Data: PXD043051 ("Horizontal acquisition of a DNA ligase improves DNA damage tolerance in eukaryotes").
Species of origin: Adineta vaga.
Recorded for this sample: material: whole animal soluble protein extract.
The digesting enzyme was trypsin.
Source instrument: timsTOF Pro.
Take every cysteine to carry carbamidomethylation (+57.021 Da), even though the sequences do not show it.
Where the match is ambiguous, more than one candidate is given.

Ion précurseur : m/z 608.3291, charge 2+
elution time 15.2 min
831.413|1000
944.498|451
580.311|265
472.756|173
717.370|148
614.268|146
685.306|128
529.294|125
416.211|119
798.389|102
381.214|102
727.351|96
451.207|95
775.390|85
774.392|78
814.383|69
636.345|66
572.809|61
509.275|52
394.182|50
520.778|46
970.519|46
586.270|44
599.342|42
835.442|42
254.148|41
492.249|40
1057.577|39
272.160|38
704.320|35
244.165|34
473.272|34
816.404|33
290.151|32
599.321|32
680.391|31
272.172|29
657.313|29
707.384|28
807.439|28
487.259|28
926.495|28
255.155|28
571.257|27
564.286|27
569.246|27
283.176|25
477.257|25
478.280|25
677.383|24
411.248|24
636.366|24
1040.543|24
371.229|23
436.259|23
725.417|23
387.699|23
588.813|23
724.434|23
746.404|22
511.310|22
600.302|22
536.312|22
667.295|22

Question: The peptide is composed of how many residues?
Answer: Its length is 12 residues.

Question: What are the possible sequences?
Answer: ASLIGGHAQYAK
Confidence: 0.99
Other contenders: n/a

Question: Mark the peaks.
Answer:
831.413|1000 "y8"
944.498|451 "y9"
580.311|265 "y5"
472.756|173 "y9++"
717.370|148 "y6"
614.268|146 "unassigned"
685.306|128 "unassigned"
529.294|125 "y10++"
416.211|119 "y8++"
798.389|102 "unassigned"
381.214|102 "y3"
727.351|96 "unassigned"
451.207|95 "unassigned"
775.390|85 "unassigned"
774.392|78 "y7"
814.383|69 "y8-NH3"
636.345|66 "b7"
572.809|61 "y11++"
509.275|52 "y4"
394.182|50 "internal GHAQ"
520.778|46 "y10-NH3++"
970.519|46 "unassigned"
586.270|44 "unassigned"
599.342|42 "unassigned"
835.442|42 "b9"
254.148|41 "b3-H2O"
492.249|40 "y4-NH3"
1057.577|39 "y10"
272.160|38 "b3"
704.320|35 "unassigned"
244.165|34 "a3"
473.272|34 "unassigned"
816.404|33 "unassigned"
290.151|32 "unassigned"
599.321|32 "p-H2O++"
680.391|31 "unassigned"
272.172|29 "unassigned"
657.313|29 "unassigned"
707.384|28 "b8"
807.439|28 "unassigned"
487.259|28 "unassigned"
926.495|28 "unassigned"
255.155|28 "unassigned"
571.257|27 "unassigned"
564.286|27 "unassigned"
569.246|27 "unassigned"
283.176|25 "unassigned"
477.257|25 "unassigned"
478.280|25 "unassigned"
677.383|24 "unassigned"
411.248|24 "unassigned"
636.366|24 "unassigned"
1040.543|24 "y10-NH3"
371.229|23 "internal SLIG"
436.259|23 "unassigned"
725.417|23 "unassigned"
387.699|23 "y7++"
588.813|23 "unassigned"
724.434|23 "unassigned"
746.404|22 "unassigned"
511.310|22 "unassigned"
600.302|22 "unassigned"
536.312|22 "unassigned"
667.295|22 "unassigned"